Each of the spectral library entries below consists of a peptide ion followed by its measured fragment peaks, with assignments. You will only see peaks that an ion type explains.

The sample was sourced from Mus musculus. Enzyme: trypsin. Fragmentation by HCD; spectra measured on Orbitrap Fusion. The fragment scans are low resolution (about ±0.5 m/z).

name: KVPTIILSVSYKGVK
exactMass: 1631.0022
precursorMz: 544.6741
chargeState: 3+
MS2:
129.09 : 100 [y1-H2O]
136.05 : 31 [imm. Y]
147.11 : 23 [y1]
297.77 : 16 [y5++]
341.24 : 12 [y6++]
425.23 : 17 [y8-H2O++]
434.63 : 13 [y8++]
468.96 : 14 [y13+++]
539.35 : 22 [b5]
652.39 : 17 [b6]
654.88 : 13 [y12++]
681.34 : 19 [y6]
702.78 : 15 [y13++]
780.50 : 17 [y7]
867.50 : 33 [y8]
868.50 : 19 [y8 13C]
980.61 : 27 [y9]
981.50 : 18 [y9 13C]
1021.76 : 3 [b10-NH3]
1093.64 : 8 [y10]
1094.72 : 6 [y10 13C]
1206.72 : 4 [y11]
Conf.: 0.99

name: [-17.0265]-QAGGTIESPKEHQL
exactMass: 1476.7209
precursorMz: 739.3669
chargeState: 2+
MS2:
242.21 : 29 [y2-H2O]
243.09 : 34 [y2-NH3]
297.15 : 14 [b4]
380.11 : 76 [b5-H2O]
397.22 : 23 [y3]
398.13 : 100 [b5]
399.10 : 23 [b5 13C]
493.18 : 41 [b6-H2O]
511.26 : 24 [b6]
540.98 : 19 [y9++]
591.44 : 10 [y10++]
622.32 : 19 [b7-H2O]
673.91 : 54 [b13++]
751.34 : 48 [y6]
752.48 : 19 [y6 13C]
838.37 : 63 [y7]
839.38 : 28 [y7 13C]
967.46 : 61 [y8]
968.55 : 30 [y8 13C]
1080.57 : 23 [y9]
1218.65 : 20 [b12]
1219.57 : 15 [b12 13C]
Conf.: 0.99

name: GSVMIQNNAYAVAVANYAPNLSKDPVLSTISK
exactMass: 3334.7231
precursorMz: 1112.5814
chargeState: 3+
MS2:
129.15 : 20 [y1-H2O]
136.04 : 25 [imm. Y]
217.02 : 17 [y2-NH3]
226.15 : 73 [b3-H2O]
234.13 : 15 [y2]
244.07 : 64 [b3]
357.17 : 22 [b4-H2O]
375.10 : 83 [b4]
448.35 : 16 [y4]
470.31 : 25 [b5-H2O]
488.22 : 29 [b5]
535.38 : 25 [y5]
750.05 : 53 [y14++]
785.49 : 17 [y15++]
827.54 : 16 [y8-NH3 or b8-NH3]
844.47 : 47 [y8 or b8]
959.71 : 64 [y18++ or y9]
987.96 : 16 [y28+++]
1009.28 : 41 [y19++]
1044.76 : 82 [y20++]
1094.49 : 40 [y21++]
1129.85 : 72 [y22++]
1211.40 : 100 [y23++]
1246.46 : 24 [b24++ or y24++]
1303.80 : 60 [y25++]
1360.71 : 42 [y26++]
1424.71 : 36 [y27++]
1481.55 : 44 [y28++]
1498.89 : 37 [y14]
Conf.: 0.99

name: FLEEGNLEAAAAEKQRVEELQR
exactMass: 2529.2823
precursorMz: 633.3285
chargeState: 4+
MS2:
120.18 : 26 [imm. F]
175.05 : 10 [y1]
233.11 : 70 [a2]
261.17 : 25 [b2]
390.25 : 10 [b3]
486.31 : 11 [y12+++]
576.23 : 8 [b5]
593.42 : 21 [y9++]
671.53 : 18 [y18+++]
693.43 : 16 [y11++]
729.02 : 36 [y12++]
751.53 : 42 [y20-H2O+++]
757.42 : 19 [y20+++]
764.53 : 49 [y13++]
800.08 : 100 [y14++]
864.63 : 85 [y15++]
921.19 : 26 [y16++]
978.00 : 11 [y17++]
1006.68 : 32 [y18++]
1071.08 : 8 [y19++]
1114.38 : 2 [b20++]
1135.95 : 3 [y20++]
Conf.: 0.99